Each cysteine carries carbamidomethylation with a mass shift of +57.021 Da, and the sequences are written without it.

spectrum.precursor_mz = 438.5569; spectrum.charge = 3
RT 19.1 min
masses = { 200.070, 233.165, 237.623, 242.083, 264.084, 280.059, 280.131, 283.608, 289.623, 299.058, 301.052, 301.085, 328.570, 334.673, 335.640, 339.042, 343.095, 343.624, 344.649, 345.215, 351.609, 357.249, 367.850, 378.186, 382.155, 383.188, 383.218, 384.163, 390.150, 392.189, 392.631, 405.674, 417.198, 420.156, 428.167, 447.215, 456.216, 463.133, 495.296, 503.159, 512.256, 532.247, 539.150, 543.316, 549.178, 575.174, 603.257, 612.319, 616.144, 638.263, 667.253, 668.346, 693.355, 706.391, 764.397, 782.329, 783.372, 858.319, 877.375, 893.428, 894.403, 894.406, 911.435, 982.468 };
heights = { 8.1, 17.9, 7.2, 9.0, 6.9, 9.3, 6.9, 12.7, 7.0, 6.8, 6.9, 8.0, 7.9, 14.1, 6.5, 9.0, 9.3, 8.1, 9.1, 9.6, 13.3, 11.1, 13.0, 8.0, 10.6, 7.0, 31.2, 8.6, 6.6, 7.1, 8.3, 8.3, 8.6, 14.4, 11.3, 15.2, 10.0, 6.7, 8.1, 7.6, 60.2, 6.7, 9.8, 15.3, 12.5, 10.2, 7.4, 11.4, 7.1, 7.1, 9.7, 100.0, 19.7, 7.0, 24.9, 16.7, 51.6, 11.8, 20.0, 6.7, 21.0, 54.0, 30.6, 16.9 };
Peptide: FLAAQDGVEHAR [0.99]
Elemental formula: C57H88N18O18 | Calculated mass: 1312.6524 Da | Error: -2.7 ppm | Cleavages seen: 6 of 11 | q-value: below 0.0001 | Source protein: Dihydropteroate synthase (CCNA_03332, A0A0H3CCU6) | Protein positions: 26-37 | Species: Caulobacter vibrioides | Order taken from the database: F1-A3, G7-V8, H10-R12
Identified fragments:
a2: 233.165
y6++: 334.673
y7-H2O++: 383.188
y3: 383.218
y7++: 392.189
y8-H2O++: 447.215
y8++: 456.216
y4: 512.256
y6: 668.346
y7: 783.372
y8-H2O: 893.428
y8-NH3: 894.406
y8: 911.435
y9: 982.468

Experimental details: Origin (species): Caulobacter vibrioides NA1000. Experimental condition: strain: NA1000; medium: PYE. The proteins underwent trypsin digestion. Source instrument: timsTOF Pro.